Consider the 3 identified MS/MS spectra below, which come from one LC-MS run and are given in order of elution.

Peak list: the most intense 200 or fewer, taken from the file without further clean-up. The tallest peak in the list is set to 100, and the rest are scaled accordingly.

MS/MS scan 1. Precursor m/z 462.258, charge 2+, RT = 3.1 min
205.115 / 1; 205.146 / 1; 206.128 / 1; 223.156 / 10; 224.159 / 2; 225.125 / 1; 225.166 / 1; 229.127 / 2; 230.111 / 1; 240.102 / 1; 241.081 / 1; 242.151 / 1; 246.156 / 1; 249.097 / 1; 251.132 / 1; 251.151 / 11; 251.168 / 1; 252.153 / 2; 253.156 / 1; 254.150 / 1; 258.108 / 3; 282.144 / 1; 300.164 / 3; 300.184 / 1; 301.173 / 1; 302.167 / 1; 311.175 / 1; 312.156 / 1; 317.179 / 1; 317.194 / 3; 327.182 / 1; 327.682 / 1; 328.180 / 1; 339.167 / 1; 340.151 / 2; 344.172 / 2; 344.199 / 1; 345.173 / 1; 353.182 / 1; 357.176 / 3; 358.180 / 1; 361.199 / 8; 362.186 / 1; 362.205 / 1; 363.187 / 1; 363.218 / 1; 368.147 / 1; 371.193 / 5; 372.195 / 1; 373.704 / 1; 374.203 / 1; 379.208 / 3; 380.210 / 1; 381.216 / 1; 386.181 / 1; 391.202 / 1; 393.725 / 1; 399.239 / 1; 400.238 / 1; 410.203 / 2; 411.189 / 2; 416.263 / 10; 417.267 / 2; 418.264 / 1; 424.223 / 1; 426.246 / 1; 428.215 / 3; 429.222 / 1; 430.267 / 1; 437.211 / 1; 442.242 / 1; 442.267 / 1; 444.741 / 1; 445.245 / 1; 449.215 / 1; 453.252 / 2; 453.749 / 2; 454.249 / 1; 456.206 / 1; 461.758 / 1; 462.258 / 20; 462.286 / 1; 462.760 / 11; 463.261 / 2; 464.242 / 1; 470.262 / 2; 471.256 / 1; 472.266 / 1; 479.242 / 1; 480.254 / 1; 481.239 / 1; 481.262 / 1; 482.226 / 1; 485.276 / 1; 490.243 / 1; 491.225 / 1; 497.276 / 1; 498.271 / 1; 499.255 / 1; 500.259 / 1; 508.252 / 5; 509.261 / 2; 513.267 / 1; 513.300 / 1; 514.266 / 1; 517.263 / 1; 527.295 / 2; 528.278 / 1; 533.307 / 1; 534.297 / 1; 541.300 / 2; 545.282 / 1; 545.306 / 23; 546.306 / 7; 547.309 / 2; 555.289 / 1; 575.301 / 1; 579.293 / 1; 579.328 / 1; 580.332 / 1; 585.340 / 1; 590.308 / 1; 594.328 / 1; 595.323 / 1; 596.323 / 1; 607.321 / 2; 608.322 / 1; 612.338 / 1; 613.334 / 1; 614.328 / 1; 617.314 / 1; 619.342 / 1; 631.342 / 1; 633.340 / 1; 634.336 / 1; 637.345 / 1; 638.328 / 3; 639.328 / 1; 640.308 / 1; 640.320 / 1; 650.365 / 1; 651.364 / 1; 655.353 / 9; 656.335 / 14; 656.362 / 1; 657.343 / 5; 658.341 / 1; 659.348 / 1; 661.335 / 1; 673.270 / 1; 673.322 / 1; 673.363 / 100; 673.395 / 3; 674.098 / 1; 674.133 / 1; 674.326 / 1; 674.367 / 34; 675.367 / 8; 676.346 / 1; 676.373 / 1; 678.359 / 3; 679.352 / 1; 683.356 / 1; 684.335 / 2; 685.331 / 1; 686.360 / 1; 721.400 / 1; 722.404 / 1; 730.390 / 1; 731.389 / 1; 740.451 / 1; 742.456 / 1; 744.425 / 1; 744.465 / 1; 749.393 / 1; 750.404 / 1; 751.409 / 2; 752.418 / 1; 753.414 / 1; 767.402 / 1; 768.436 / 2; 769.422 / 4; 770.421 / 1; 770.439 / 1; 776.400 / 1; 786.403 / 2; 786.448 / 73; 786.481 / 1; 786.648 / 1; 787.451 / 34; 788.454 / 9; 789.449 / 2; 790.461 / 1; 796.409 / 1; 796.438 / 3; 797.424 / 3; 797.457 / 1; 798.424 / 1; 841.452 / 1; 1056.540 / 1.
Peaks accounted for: y2 246.156; y3 317.194; y4 416.263; y5 545.306; y6 673.363; y7 786.448; y7(2+) 393.725; b2 251.151; b3 379.208; b4 508.252; b5 607.321; b6 678.359; b7 749.393; y2-NH3 229.127; y3-NH3 300.164; y4-NH3 399.239; y5-H2O 527.295; y5-NH3 528.278; y6-H2O 655.353; y6-NH3 656.335; y6-H2O(2+) 328.180; y7-H2O 768.436; y7-NH3 769.422; b3-H2O 361.199; b3-NH3 362.186; b4-H2O 490.243; b4-NH3 491.225; b6-NH3 661.335; b7-H2O 731.389; a2 223.156; a4 480.254; a5 579.328; a6 650.365; a7 721.400; parent-H2O(2+) 453.252; parent(2+) 462.258; int LQ 242.151; int QE 258.108; int QEV-H2O 339.167; int LQE-H2O 353.182; int QEV 357.176; int LQE 371.193; int QEVA 428.215; int LQEV 470.262; a2 M+1 224.159; b2 M+1 252.153; b2 M+2 253.156; int QEV M+1 358.180; b3-H2O M+1 362.205; b3-NH3 M+1 363.187; int LQE M+1 372.195; b3 M+1 380.210; b3 M+2 381.216; y4 M+1 417.267; int QEVA M+1 429.222; parent(2+) M+1 462.760; parent(2+) M+2 463.261; a4 M+1 481.262; y5 M+1 546.306; y5 M+2 547.309; a5 M+1 580.332; b5 M+1 608.322; y6-NH3 M+1 657.343; y6-NH3 M+2 658.341; y6-NH3 M+3 659.348; a7 M+1 722.404; y7-NH3 M+1 770.421; y7 M+1 787.451; y7 M+2 788.454
Peptide matches:
  HLQEVAAR - secure
Chemical formula: C39H66N14O12

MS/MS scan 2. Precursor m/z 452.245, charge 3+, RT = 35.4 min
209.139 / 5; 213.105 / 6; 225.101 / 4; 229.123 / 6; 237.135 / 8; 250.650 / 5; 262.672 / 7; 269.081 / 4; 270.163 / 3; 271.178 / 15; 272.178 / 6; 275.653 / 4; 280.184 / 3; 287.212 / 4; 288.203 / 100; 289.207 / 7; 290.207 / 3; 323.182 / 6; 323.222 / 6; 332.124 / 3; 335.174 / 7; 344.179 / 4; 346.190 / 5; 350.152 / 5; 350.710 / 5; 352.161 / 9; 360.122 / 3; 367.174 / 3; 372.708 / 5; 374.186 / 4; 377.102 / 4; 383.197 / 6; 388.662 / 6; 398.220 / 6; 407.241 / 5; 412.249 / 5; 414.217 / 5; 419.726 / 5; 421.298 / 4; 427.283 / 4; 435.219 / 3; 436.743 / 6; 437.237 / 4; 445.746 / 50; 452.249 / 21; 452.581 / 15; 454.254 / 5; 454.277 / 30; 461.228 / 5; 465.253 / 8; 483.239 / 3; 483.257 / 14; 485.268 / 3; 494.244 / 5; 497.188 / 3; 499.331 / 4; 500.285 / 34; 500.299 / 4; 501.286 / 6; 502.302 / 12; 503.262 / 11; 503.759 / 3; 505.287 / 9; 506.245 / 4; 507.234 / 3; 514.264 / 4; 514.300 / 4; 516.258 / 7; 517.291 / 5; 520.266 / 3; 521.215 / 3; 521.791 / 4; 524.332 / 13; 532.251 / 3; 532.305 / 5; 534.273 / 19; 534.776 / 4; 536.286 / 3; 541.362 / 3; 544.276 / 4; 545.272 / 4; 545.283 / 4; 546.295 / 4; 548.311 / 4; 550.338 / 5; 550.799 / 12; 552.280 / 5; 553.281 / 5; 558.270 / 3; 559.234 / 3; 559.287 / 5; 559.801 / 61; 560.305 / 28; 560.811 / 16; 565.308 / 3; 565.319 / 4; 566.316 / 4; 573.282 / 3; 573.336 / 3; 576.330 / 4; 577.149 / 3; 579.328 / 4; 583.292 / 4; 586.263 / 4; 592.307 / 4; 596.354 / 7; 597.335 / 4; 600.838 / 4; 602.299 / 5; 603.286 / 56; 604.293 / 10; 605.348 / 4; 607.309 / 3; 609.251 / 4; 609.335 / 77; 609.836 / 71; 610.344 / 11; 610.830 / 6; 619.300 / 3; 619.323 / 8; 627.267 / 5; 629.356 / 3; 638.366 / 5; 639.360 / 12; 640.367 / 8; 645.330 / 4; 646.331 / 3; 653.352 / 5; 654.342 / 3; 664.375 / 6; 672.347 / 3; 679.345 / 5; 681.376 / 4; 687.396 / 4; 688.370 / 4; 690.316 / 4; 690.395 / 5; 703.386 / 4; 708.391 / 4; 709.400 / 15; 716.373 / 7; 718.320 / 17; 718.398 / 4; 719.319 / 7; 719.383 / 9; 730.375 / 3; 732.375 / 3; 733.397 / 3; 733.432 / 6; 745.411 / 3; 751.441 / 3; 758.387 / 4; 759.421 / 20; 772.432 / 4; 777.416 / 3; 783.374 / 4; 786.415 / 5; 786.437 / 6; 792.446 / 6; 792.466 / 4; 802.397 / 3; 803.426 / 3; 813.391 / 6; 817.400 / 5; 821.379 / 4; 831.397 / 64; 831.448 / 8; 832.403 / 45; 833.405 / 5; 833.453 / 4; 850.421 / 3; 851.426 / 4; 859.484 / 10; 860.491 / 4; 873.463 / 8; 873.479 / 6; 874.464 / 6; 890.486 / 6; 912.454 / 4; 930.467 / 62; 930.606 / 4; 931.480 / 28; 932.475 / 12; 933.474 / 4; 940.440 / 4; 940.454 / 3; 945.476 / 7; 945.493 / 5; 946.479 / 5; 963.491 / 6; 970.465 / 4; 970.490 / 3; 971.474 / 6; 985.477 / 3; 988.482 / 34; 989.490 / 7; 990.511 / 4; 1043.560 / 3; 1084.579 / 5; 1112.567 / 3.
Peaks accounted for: y2 288.203; y4 500.285; y4(2+) 250.650; y7 890.486; y7(2+) 445.746; y8(2+) 503.262; y9(2+) 559.801; y10(2+) 609.335; b2 237.135; b4 465.253; b5 552.280; b9(2+) 534.273; y2-NH3 271.178; y4-NH3 483.257; y5-H2O 638.366; y5-NH3 639.360; y6-NH3 786.415; y7-NH3 873.463; y7-H2O(2+) 436.743; y7-NH3(2+) 437.237; y8-NH3 988.482; y8-H2O(2+) 494.244; y9-H2O(2+) 550.799; a2 209.139; parent(3+) 452.249; int FRPD 516.258; y2 M+1 289.207; parent(3+) M+1 452.581; y4 M+1 501.286; y8(2+) M+1 503.759; b9(2+) M+1 534.776; y9(2+) M+1 560.305; y9(2+) M+2 560.811; y10(2+) M+1 609.836; y5-NH3 M+1 640.367; y7-NH3 M+1 874.464; y8-NH3 M+1 989.490
Peptide matches:
  HVIDSFRPDIR - secure
Chemical formula: C60H95N19O17

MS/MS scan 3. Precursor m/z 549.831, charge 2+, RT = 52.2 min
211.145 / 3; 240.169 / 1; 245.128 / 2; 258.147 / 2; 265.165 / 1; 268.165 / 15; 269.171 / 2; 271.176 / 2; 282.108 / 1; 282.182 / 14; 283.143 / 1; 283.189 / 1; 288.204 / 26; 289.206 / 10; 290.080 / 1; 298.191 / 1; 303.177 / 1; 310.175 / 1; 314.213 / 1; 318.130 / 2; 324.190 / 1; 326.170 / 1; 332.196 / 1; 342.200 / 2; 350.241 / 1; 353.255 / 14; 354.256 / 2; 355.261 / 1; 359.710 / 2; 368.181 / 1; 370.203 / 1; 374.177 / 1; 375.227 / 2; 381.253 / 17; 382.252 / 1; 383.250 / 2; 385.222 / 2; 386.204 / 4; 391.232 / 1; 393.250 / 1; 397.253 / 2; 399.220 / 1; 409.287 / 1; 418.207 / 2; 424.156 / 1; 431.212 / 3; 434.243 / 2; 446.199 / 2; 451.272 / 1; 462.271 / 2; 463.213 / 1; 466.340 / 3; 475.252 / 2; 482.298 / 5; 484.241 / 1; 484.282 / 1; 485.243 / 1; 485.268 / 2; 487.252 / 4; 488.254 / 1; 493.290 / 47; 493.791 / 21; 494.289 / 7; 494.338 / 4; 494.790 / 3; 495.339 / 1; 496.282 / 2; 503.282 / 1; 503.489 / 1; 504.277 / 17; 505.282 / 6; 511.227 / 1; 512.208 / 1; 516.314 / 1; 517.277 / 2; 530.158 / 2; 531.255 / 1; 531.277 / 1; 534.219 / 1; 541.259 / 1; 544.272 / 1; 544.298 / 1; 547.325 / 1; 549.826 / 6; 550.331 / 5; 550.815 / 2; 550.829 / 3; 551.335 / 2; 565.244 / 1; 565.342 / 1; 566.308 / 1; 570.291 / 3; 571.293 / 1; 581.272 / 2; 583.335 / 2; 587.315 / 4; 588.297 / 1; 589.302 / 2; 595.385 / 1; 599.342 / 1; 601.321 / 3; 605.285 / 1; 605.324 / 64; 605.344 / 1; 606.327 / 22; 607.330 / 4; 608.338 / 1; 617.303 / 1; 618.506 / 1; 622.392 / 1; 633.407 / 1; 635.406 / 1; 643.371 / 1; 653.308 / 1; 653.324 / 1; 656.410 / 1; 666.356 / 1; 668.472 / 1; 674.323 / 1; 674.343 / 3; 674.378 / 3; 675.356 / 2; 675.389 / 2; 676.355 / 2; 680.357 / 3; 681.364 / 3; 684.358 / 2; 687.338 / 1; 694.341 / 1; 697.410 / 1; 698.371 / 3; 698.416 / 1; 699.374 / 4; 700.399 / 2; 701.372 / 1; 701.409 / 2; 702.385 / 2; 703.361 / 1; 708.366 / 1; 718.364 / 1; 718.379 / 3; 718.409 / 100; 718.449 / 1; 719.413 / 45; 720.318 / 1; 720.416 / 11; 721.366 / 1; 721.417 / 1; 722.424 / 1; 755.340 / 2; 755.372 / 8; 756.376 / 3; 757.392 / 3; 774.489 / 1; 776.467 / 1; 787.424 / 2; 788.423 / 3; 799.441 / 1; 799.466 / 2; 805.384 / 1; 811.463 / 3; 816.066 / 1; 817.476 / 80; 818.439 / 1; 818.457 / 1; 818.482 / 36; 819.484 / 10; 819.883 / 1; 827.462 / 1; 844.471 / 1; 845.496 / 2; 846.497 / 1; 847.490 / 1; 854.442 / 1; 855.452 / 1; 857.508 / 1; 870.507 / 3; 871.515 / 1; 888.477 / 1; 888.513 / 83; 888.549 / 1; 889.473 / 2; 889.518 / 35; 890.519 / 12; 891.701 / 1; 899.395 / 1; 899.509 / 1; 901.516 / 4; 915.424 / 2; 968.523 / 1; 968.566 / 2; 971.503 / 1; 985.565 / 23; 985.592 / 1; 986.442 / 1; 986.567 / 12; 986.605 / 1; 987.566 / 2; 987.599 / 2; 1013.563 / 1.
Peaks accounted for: y2 288.204; y4 504.277; y5 605.324; y6 718.409; y6(2+) 359.710; y7 817.476; y8 888.513; y9 985.565; y9(2+) 493.290; b2 211.145; b3 282.182; b4 381.253; b5 494.338; b6 595.385; b8 811.463; y2-NH3 271.176; y3-H2O 385.222; y3-NH3 386.204; y4-NH3 487.252; y5-H2O 587.315; y5-NH3 588.297; y6-H2O 700.399; y6-NH3 701.372; y7-H2O 799.466; y8-H2O 870.507; y9-H2O(2+) 484.282; a4 353.255; a5 466.340; int PAV 268.165; int TTD 318.130; int ITTD 431.212; int PAVIT 482.298; int PAV M+1 269.171; y2 M+1 289.206; a4 M+1 354.256; b4 M+1 382.252; y4-NH3 M+1 488.254; y9(2+) M+1 493.791; y9(2+) M+2 494.289; y9(2+) M+3 494.790; b5 M+1 495.339; y4 M+1 505.282; y5 M+1 606.327; y5 M+2 607.330; y5 M+3 608.338; y6 M+1 719.413; y6 M+2 720.416; y6 M+3 721.417; y7 M+1 818.482; y7 M+2 819.484; y8-H2O M+1 871.515; y8 M+1 889.518; y8 M+2 890.519; y9 M+1 986.567; y9 M+2 987.566
Peptide matches:
  LPAVITTDLR - secure
Chemical formula: C49H87N13O15

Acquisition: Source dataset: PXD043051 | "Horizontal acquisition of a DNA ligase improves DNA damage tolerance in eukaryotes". organism=Adineta vaga. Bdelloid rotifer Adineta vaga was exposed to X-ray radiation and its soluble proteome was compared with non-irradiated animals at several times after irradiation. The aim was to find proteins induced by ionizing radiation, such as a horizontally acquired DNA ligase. The sample: material: whole animal soluble protein extract. The proteins had been digested by trypsin. Instrument = timsTOF Pro.